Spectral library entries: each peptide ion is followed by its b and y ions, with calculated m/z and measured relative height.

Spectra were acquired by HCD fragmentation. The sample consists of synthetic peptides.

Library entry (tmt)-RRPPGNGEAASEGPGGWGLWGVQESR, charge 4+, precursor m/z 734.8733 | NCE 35
175.119	15	y1
262.151	19	y2
386.271	2	b1
388.886	1	b9³⁺
391.194	7	y3
431.214	6	y7²⁺
503.597	7	b13³⁺
519.252	22	y4
542.372	5	b2
547.307	7	b8²⁺
554.955	8	b15³⁺
573.962	8	b16³⁺
582.825	5	b9²⁺
618.321	25	y5
635.989	4	b17³⁺
654.996	23	b18³⁺
661.860	11	b11²⁺
675.342	98	y6
692.691	3	b19³⁺
714.855	4	y13²⁺
726.381	43	b12²⁺
754.892	65	b13²⁺
773.724	3	b21³⁺
831.929	21	b15²⁺
860.440	84	b16²⁺
861.421	100	y7
953.479	11	b17²⁺
974.505	18	y8
981.990	61	b18²⁺
1031.527	57	y9
1038.532	21	b19²⁺
1160.083	5	b21²⁺
1217.606	8	y10
1274.628	7	y11
1331.649	6	y12

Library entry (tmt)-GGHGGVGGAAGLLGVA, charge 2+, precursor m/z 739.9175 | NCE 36
189.123	2	y2
404.717	15	b8²⁺
440.235	26	b9²⁺
475.754	23	b10²⁺
481.272	3	b3
504.265	100	b11²⁺
538.294	1	b4
560.807	27	b12²⁺
595.315	2	b5
617.349	5	b13²⁺
645.859	7	b14²⁺
694.383	3	b6
695.394	1	b15²⁺
751.405	1	b7
808.426	2	b8
879.463	3	b9
950.501	2	b10
1007.522	6	b11
1120.606	4	b12
1290.712	1	b14

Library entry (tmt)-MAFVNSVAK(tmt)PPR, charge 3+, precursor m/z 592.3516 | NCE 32
175.119	12	y1
272.172	4	y2
361.211	16	b1
363.745	6	y4²⁺
369.224	47	y3
399.263	12	y5²⁺
432.248	14	b2
448.798	8	y6²⁺
492.314	10	y7²⁺
549.335	12	y8²⁺
579.316	35	b3
598.869	8	y9²⁺
672.404	16	y10²⁺
678.385	27	b4
703.915	100	b9²⁺
707.922	39	y11²⁺
726.482	12	y4
752.442	2	b10²⁺
792.428	16	b5
797.519	31	y5
879.460	14	b6
896.588	6	y6
978.528	4	b7
983.620	8	y7
1049.565	6	b8
1097.663	10	y8
1196.731	2	y9

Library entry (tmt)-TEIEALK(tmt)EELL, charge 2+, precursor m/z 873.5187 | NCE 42
132.102	1	y1
245.186	2	y2
331.218	39	b1
460.260	100	b2
487.310	6	y6²⁺
573.345	33	b3
622.387	15	b7²⁺
686.908	17	b8²⁺
702.387	66	b4
751.429	22	b9²⁺
773.424	55	b5
807.971	3	b10²⁺
860.529	16	y5
886.508	24	b6
973.613	6	y6
1044.650	8	y7
1173.693	6	y8
1286.777	3	y9
1415.819	3	y10

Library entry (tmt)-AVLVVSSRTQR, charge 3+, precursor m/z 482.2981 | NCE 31
175.119	61	y1
280.667	3	y4²⁺
301.207	15	b1
303.178	6	y2
324.183	8	y5²⁺
367.699	5	y6²⁺
400.276	38	b2
404.225	15	y3
417.233	5	y7²⁺
466.767	6	y8²⁺
513.360	98	b3
521.335	20	b8²⁺
523.309	6	y9²⁺
572.844	15	y10²⁺
612.428	100	b4
635.888	48	b10²⁺
711.497	16	b5
734.390	8	y6
798.529	3	b6
932.527	3	y8

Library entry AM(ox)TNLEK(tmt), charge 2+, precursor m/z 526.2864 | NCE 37
219.080	34	b2
320.127	8	b3
376.276	79	y1
434.170	3	b4
505.318	100	y2
547.254	4	b5
618.402	48	y3
732.445	33	y4
833.493	57	y5

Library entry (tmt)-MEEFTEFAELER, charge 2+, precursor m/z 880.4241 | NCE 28
175.119	100	y1
304.162	7	y2
361.211	48	b1
417.246	58	y3
490.253	55	b2
546.288	4	y4
617.325	8	y5
619.296	46	b3
764.394	46	y6
766.364	22	b4
867.412	20	b5
893.436	14	y7
994.484	11	y8
996.455	65	b6
1141.552	28	y9
1143.523	21	b7
1214.560	14	b8
1270.595	20	y10
1343.603	28	b9
1399.638	24	y11
1456.687	8	b10
1585.729	19	b11

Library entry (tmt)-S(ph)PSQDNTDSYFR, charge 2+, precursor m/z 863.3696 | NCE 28
175.119	26	y1
322.187	3	y2
397.169	100	b1
485.251	3	y3
572.283	88	y4
665.289	2	y11²⁺
687.310	5	y5
709.312	5	b4
788.357	4	y6
824.339	18	b5
902.400	41	y7
1017.427	9	y8
1145.486	6	y9
1154.456	14	b8
1232.518	4	y10
1329.571	77	y11